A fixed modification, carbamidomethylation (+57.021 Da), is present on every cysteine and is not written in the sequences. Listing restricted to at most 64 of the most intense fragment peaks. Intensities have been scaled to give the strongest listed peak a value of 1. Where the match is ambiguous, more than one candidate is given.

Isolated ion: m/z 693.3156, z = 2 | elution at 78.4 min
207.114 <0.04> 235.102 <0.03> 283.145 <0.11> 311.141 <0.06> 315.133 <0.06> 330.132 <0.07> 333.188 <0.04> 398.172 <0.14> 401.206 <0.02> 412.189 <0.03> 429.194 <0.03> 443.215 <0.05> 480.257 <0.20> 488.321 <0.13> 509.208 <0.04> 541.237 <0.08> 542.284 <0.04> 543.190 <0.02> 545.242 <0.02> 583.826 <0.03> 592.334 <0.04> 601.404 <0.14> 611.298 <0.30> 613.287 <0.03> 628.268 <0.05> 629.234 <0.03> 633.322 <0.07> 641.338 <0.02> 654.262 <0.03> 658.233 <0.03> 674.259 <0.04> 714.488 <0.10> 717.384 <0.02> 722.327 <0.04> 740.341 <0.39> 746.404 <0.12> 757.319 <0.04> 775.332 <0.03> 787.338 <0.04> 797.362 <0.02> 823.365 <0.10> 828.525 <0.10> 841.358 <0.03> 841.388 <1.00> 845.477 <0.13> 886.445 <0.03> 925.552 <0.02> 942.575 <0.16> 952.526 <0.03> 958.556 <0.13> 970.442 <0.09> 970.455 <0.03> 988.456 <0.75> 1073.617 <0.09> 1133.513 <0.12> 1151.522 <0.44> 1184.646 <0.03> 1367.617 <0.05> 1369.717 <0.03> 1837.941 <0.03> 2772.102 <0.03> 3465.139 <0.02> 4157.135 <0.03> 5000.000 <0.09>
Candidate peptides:
- SFYFTEMFTGR (0.99)
Chemical formula: C65H88N14O18S
Calculated mass: 1384.6122 Da
Precursor mass error: +3.2 ppm
Intensity explained: 61%
Bonds covered: 7 of 10
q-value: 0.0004
Fragment annotation:
| m/z | ion |
|---|---|
| 207.114 | a2 |
| 283.145 | int(FY-CO) |
| 311.141 | int(FY) |
| 333.188 | y3 |
| 398.172 | b3 |
| 412.189 | y7-H2O²⁺ |
| 480.257 | y4 |
| 509.208 | int(FTEM) |
| 545.242 | b4 |
| 611.298 | y5 |
| 722.327 | y6-H2O |
| 740.341 | y6 |
| 757.319 | b6-H2O |
| 775.332 | b6 |
| 841.388 | y7 |
| 970.442 | y8-H2O |
| 988.456 | y8 |
| 1133.513 | y9-H2O |
| 1151.522 | y9 |
Likely interfering peptide: VDDVLVLLESER/2 at m/z 693.88, with b3 330.132, b5 542.284, y5 633.322, y6 746.404, y7 845.477, y8 958.556

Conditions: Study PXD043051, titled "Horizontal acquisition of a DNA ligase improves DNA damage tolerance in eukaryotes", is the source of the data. Species: Adineta vaga. Conditions of this sample: material: whole animal soluble protein extract. Digestion: trypsin. The instrument was timsTOF Pro.